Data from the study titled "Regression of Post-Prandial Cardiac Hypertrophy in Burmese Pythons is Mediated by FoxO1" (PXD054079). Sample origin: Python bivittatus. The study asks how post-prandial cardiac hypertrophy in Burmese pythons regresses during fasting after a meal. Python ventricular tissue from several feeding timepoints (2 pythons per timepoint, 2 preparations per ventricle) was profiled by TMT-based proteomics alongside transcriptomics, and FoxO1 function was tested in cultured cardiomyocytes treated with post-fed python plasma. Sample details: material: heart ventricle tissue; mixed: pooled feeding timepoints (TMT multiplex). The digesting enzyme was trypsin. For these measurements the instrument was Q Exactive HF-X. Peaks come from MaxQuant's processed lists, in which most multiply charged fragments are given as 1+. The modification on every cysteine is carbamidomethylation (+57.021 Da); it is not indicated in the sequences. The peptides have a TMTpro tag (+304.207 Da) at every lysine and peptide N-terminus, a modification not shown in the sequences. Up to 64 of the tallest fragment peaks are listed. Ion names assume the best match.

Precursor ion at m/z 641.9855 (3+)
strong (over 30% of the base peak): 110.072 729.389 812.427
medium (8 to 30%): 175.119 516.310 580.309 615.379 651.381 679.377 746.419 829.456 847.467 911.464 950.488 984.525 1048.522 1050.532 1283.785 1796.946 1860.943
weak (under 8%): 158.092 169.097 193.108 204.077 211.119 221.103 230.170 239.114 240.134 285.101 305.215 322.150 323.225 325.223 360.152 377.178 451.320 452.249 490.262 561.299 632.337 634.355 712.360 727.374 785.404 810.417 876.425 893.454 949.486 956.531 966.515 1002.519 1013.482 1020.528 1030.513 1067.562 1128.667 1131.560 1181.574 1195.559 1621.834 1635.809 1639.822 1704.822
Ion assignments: 175.12 -> y1 +R | 377.18 -> y3 +SD | 490.26 -> y4 +I | 561.30 -> y5 +A | 632.34 -> y6 +A | 729.39 -> y7 +P | 876.43 -> y8 +M[+15.9949] | 1013.48 -> y9 +H | 452.25 -> b1 +M[+15.9949] | 580.31 -> b2 +Q | 679.38 -> b3 +V | 810.42 -> b4 +M | 911.46 -> b5 +T | 1048.52 -> b6 +H | 1195.56 -> b7 +M[+15.9949] | 158.09 -> y1-NH3 | 360.15 -> y3-NH3 | 712.36 -> y7-NH3 | 812.43 -> y8-CH4SO | 949.49 -> y9-CH4SO | 1050.53 -> y10-CH4SO | 1181.57 -> y11-CH4SO | 516.31 -> b2-CH4SO | 615.38 -> b3-CH4SO | 746.42 -> b4-CH4SO | 847.47 -> b5-CH4SO | 893.45 -> b5-H2O | 984.53 -> b6-CH4SO | 1030.51 -> b6-H2O | 1131.56 -> b7-CH4SO | 651.38 -> a3 | 1020.53 -> a6 | 169.10 -> int(PA) | 211.12 -> int(TH-CO) | 221.10 -> int(TH-H2O) | 239.11 -> int(TH) | 240.13 -> int(PAA) | 285.10 -> int(HM[+15.9949]) | 110.07 -> immonium H | 305.22 -> cleaved tag
ID: M[+15.9949]QVMTHM[+15.9949]PAAISDR (confidence 99%)
Mods: oxidation on M1 and oxidation on M7 | Calculated monoisotopic mass: 1922.9337 Da | Precursor mass error: +0.5 ppm | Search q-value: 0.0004 | From protein: D-beta-hydroxybutyrate dehydrogenase, mitochondrial (BDH1, A0A9F5JFF0) | Taxon: Python bivittatus | Precursor neutral mass: 1922.935 Da | Residues whose order the peaks leave open: S12-D13